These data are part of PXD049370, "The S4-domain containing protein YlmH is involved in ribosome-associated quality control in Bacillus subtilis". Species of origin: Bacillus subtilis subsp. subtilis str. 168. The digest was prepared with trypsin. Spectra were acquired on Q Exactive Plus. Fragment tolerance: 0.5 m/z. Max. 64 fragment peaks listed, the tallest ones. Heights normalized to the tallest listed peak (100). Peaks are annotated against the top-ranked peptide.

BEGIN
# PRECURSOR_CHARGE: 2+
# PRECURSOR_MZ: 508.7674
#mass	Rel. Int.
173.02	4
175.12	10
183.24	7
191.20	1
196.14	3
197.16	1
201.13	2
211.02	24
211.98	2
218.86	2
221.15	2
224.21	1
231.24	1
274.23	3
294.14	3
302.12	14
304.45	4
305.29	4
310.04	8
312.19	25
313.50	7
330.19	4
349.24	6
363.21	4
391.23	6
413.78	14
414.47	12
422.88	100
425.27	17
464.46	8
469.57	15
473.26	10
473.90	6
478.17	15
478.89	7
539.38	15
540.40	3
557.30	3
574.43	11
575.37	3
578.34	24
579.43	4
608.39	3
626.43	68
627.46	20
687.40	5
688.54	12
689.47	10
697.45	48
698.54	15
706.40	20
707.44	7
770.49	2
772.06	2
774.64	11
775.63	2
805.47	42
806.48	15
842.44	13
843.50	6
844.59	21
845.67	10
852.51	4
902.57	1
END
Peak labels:
mz,ion
175.12,y1 +R
312.19,y2 +H
425.27,y3 +I
539.38,y4 +N
626.43,y5 +S
697.45,y6 +A
349.24,y6++
844.59,y7 +F
422.88,y7++
473.26,y8++ +T
173.02,b2 +AT
391.23,b4 +FA
478.17,b5 +S
842.44,b8 +NIH
294.14,y2-H2O
608.39,y5-H2O
464.46,y8-H2O++
302.12,b3-H2O
687.40,b7-H2O
363.21,a4
540.40,y4 13C
627.46,y5 13C
698.54,y6 13C
843.50,b8 13C
845.67,y7 13C
Candidate: ATFASNIHR
Confidence: very strong
Alternative assignments: none
PTMs: none | Matched intensity: 60% | Bond coverage: 8 of 8 | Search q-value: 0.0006 | Taxon: Bacillus subtilis | Neutral mass: 1015.520 Da